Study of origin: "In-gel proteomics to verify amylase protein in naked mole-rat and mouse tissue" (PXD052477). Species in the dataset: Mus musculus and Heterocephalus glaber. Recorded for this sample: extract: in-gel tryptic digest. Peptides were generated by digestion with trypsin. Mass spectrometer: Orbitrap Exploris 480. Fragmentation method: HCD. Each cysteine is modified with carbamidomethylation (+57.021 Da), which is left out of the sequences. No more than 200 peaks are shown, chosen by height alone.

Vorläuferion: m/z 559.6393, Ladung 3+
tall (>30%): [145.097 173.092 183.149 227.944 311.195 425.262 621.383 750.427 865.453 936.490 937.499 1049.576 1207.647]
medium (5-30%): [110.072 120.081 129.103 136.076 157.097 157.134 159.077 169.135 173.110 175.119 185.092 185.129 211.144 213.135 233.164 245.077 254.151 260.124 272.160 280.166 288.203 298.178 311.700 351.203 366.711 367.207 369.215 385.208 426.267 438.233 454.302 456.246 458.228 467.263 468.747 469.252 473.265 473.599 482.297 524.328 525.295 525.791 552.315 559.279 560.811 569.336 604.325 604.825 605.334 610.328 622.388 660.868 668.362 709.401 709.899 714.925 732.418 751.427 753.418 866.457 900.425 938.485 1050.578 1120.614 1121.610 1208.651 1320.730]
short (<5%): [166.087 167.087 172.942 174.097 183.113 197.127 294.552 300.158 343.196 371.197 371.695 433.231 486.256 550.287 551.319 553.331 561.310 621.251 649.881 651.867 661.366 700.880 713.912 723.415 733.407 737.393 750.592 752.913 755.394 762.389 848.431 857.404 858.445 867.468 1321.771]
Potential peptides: {"TASPLSALADEPVHIR": "secure, 99%"}
Elemental formula: C73H121N21O24
Theoretical neutral mass: 1675.8893 Da
Precursor error: +4.0 ppm
Cleavages seen: 14 of 15
From protein: Bile acid-CoA:amino acid N-acyltransferase (LOC101716142, G5BTN9)
Protein positions: 5-20
Protein's organism: Heterocephalus glaber
Neutral mass: 1675.896 Da
Residues whose order the peaks leave open: T1-A2
Peak annotations: y5 621.383, y8 936.490, a2 145.097, y7 865.453, b2 173.092, y6 750.427, y9 1049.576, y8 13C 937.499, y11 1207.647, y3 425.262, internal PL-CO 183.149, y5++ 311.195, y5 13C 622.388, y7 13C 866.457, y11++ 604.325, internal SPL 298.178, y11 13C 1208.651, y6-H2O++ 366.711, y9 13C 1050.578, internal SPL-H2O 280.166, y10 1120.614, internal ASPL 369.215, internal PL 211.144, internal SP 185.092, y1 175.119, internal SP-CO 157.097, y6 13C 751.427, y11++ 13C 604.825, internal LSA 272.160, b3 260.124, y8++ 468.747, y13++ 709.401, y13+++ 473.265, y10 13C 1121.610, y9++ 525.295, y4 524.328, y13+++ 13C 473.599, y12++ 660.868, y6-NH3++ 367.207, y2 288.203, internal LSA-H2O 254.151, internal AL 185.129, internal AS 159.077, y8++ 13C 469.252, internal PLSAL 482.297, imm. H 110.072, y13++ 13C 709.899, y12 1320.730, y3++ 213.135, internal PV-CO 169.135, internal SPLS 385.208, y6-H2O 732.418, y14++ 13C 753.418, internal AL-CO 157.134, internal DE 245.077, y5++ 13C 311.700, y3 13C 426.267, b2 13C 174.097, y7++ 433.231, y7-NH3 848.431, y6-NH3 733.407, y7 13C2 867.468, internal PLSALA 553.331, internal SALA 343.196, internal LAD 300.158, y13-NH3++ 700.880, y12++ 13C 661.366, y14++ 752.913, internal PV 197.127, y12-H2O++ 651.867